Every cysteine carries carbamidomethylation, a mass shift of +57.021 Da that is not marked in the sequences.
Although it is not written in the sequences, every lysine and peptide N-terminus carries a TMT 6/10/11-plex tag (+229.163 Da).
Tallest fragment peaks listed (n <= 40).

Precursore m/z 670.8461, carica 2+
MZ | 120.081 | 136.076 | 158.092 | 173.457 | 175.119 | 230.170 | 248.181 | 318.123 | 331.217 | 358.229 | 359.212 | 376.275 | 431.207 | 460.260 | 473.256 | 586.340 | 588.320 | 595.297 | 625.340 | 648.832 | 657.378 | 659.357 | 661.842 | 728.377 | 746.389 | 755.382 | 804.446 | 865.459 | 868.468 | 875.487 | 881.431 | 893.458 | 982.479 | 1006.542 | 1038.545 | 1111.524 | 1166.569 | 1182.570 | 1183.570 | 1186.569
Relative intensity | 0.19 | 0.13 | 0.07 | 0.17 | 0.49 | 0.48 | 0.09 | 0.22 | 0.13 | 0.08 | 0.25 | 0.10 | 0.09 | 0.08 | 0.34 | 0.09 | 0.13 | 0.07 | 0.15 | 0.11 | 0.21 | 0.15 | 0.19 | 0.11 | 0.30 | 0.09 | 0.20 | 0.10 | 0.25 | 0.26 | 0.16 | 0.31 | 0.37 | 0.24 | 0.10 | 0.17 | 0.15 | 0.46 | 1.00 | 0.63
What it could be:
  ETGAASFLCR (confidence 99%)
Theoretical neutral mass: 1339.6757 Da | Explained intensity: 48% | Bonds covered: 8 of 9 | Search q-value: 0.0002 | From protein: Tripeptidyl-peptidase 2 (TPP2, P29144) | Protein's organism: Homo sapiens | Precursor neutral mass: 1339.678 Da | Order taken from the database: G3-A4
Fragment assignments: 120.081 -> immonium F, 158.092 -> y1-NH3, 175.119 -> y1, 230.170 -> whole tag, 318.123 -> y2-NH3, 331.217 -> a1, 359.212 -> b1, 431.207 -> y3-NH3, 460.260 -> b2, 588.320 -> b4, 595.297 -> y4, 659.357 -> b5, 661.842 -> parent-H2O^2, 728.377 -> b6-H2O, 746.389 -> b6, 865.459 -> a7, 881.431 -> y8, 893.458 -> b7, 982.479 -> y9, 1006.542 -> b8, 1166.569 -> b9
Another precursor seems to contribute: QDIAFAYQR (2+), giving 473.256 -> b2, 586.340 -> b3, 657.378 -> b4, 755.382 -> y6, 804.446 -> b5, 868.468 -> y7, 875.487 -> b6, 1038.545 -> b7

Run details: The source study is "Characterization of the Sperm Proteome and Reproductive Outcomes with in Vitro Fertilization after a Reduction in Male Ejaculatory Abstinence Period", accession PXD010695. Species: Homo sapiens. Sample details: material: sperm from semen; clinical group: normal. Proteins were proteolysed with trypsin. MS2 spectra: HCD, acquired on Orbitrap Fusion.